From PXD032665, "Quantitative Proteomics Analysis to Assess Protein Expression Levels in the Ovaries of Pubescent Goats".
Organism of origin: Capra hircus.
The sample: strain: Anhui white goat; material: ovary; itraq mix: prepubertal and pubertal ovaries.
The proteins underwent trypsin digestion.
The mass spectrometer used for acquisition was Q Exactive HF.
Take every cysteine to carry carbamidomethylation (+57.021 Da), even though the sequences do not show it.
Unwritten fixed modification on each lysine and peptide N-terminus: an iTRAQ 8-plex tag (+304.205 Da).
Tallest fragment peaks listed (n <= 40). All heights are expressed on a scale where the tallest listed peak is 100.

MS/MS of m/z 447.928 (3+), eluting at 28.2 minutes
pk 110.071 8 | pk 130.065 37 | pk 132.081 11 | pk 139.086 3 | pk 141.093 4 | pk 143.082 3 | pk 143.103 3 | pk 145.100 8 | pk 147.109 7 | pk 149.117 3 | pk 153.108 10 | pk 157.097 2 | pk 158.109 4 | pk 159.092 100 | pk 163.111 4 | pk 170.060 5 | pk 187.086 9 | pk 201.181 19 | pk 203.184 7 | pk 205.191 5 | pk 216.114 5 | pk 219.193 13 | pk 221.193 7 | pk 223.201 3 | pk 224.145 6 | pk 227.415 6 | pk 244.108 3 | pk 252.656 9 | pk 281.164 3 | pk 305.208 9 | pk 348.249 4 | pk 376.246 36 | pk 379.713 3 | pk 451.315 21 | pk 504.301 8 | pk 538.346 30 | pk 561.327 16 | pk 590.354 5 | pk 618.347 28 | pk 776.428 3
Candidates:
1. AAGGGWSK | 0.99
Modifications: only the fixed ones | Elemental formula: C46[13C]14H96N16[15N]2O16 | Calculated mass: 1340.7662 Da | Measured neutral mass: 1340.762 Da
Fragment ions:
pk 110.071 8 ? | pk 130.065 37 ? | pk 132.081 11 ? | pk 139.086 3 ? | pk 141.093 4 ? | pk 143.082 3 ? | pk 143.103 3 ? | pk 145.100 8 ? | pk 147.109 7 ? | pk 149.117 3 ? | pk 153.108 10 ? | pk 157.097 2 ? | pk 158.109 4 ? | pk 159.092 100 imm(W) | pk 163.111 4 ? | pk 170.060 5 ? | pk 187.086 9 ? | pk 201.181 19 ? | pk 203.184 7 ? | pk 205.191 5 ? | pk 216.114 5 int(GW-CO) | pk 219.193 13 ? | pk 221.193 7 ? | pk 223.201 3 ? | pk 224.145 6 ? | pk 227.415 6 ? | pk 244.108 3 int(GW) | pk 252.656 9 ? | pk 281.164 3 ? | pk 305.208 9 intact tag | pk 348.249 4 a1 | pk 376.246 36 b1 | pk 379.713 3 ? | pk 451.315 21 y1 | pk 504.301 8 b3 | pk 538.346 30 y2 | pk 561.327 16 b4 | pk 590.354 5 a5 | pk 618.347 28 b5 | pk 776.428 3 ?